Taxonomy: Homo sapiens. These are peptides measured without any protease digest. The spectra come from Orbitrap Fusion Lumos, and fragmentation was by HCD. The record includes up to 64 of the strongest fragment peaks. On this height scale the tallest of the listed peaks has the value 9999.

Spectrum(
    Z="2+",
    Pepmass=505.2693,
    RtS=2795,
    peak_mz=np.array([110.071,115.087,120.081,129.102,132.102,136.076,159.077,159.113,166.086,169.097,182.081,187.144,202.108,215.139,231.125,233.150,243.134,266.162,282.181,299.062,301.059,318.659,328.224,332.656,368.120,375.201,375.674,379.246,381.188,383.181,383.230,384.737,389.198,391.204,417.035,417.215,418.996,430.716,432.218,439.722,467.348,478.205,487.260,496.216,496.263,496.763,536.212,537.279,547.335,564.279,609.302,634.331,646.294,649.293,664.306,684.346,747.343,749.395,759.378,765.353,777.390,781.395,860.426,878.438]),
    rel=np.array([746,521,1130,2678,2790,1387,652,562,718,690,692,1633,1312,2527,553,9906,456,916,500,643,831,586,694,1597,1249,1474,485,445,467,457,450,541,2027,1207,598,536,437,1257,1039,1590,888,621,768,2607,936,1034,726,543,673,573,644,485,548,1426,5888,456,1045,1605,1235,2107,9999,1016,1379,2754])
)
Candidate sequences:
1) KHDDPALTL (confident)
Modifications: none; Formula: C44H72N12O15; Precursor mass error: +0.0 ppm; Explained intensity: 64%; Bond coverage: 6 of 8; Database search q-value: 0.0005; Protein's organism: Homo sapiens; Observed mass: 1008.524 Da; Order taken from the database: K1-H2, P5-A6
Identified fragments:
ion	m/z
y1	132.102
y2	233.150
b2	266.162
b3	381.188
b4	496.216
b6	664.306
b6²⁺	332.656
b7	777.390
b7²⁺	389.198
b8	878.438
b8²⁺	439.722
y2-H2O	215.139
y3-H2O	328.224
y8-H2O²⁺	432.218
b4-H2O	478.205
b6-H2O	646.294
b7-H2O	759.378
b8-H2O	860.426
b8-H2O²⁺	430.716
a7	749.395
p-H2O²⁺	496.263
internal-PA	169.097
internal-PAL	282.181
internal-HDD	368.120
internal-PALT	383.230
Imm-H	110.071
p-H2O²⁺ 13C	496.763